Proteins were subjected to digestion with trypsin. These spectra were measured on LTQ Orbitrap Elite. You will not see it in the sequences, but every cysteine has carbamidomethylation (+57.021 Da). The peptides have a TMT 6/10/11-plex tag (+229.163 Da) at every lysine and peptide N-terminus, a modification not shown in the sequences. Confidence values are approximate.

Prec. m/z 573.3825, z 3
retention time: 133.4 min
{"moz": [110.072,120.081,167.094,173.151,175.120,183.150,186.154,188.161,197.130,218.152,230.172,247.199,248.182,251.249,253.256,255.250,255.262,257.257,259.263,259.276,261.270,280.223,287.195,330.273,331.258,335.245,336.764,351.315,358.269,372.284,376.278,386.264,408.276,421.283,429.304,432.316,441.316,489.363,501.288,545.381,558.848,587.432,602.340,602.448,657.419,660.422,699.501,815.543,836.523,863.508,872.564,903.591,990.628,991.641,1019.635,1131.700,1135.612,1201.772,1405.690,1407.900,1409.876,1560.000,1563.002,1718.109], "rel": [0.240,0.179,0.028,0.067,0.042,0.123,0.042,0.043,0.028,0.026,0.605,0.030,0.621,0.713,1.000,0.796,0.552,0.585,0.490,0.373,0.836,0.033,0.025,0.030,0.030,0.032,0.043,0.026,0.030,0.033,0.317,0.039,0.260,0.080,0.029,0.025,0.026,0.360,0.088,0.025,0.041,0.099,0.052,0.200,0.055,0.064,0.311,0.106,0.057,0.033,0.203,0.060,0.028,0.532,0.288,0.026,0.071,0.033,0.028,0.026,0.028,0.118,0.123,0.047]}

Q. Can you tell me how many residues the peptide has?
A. Residue count: 9.

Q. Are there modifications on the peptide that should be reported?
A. The answer is no.

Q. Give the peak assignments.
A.
376.278 y1 +K
489.363 y2 +L
602.448 y3 +L
699.501 y4 +P
903.591 y6 +GF
1131.700 y8 +LD
587.432 b1 +K
815.543 b3 +LD
408.276 b3^2+
872.564 b4 +G
1019.635 b5 +F
558.848 b6^2+ +P
358.269 y1-18
991.641 a5
120.081 imm. F
230.172 cleaved tag

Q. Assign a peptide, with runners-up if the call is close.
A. KLDGFPLLK
How sure: very high
Competing matches: none

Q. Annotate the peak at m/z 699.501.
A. m/z: 699.501 | Ion: y4 | Description: the last 4 residues (PLLK), charge 1+